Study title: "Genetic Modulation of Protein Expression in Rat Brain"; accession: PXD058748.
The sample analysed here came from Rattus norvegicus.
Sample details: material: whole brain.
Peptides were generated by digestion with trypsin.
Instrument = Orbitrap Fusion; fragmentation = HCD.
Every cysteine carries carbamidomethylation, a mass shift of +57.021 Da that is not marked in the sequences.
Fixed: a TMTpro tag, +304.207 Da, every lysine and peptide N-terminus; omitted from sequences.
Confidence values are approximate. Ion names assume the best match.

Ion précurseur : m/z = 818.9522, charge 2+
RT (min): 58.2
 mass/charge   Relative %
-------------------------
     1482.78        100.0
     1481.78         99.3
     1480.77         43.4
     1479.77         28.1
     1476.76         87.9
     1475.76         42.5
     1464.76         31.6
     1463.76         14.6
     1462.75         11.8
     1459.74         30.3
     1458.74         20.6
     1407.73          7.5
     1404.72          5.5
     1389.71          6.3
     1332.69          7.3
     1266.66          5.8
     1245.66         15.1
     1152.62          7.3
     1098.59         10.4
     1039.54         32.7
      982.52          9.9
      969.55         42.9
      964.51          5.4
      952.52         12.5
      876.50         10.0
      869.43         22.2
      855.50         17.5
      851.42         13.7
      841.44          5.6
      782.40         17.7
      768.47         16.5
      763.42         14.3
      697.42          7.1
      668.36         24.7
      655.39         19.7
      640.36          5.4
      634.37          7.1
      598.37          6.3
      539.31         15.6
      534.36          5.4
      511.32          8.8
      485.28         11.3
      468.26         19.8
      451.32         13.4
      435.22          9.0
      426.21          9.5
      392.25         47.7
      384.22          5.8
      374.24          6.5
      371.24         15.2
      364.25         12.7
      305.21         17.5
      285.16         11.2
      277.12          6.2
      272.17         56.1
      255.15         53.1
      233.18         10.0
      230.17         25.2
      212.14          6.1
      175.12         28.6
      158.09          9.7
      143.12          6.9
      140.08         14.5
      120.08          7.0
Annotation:
ion	m/z
y1 +R	175.12
y2 +P	272.17
y3 +V	371.24
y4 +N	485.28
y5 +I	598.37
y6 +G	655.39
y7 +L	768.47
y8 +S	855.50
y9 +N	969.55
y10 +E	1098.59
y11 +F	1245.66
b1 +S	392.25
b2 +F	539.31
b3 +E	668.36
b4 +N	782.40
b5 +S	869.43
b6 +L	982.52
b7 +G	1039.54
b8 +I	1152.62
b9 +N	1266.66
y1-NH3	158.09
y2-NH3	255.15
y4-NH3	468.26
y9-NH3	952.52
b5-H2O	851.42
b6-H2O	964.51
a1	364.25
a2	511.32
a3	640.36
a5	841.44
int. FE	277.12
int. GIN	285.16
int. GINV	384.22
imm. F	120.08
tag ion	305.21
Leading candidate: SFENSLGINVPR
Estimated confidence: very high, 99%
Elemental formula: C66[13C]7H118N18[15N]2O22; Theoretical neutral mass: 1635.8905 Da; Matched intensity: 48%; Species: Rattus norvegicus; Stretches of unproven order: none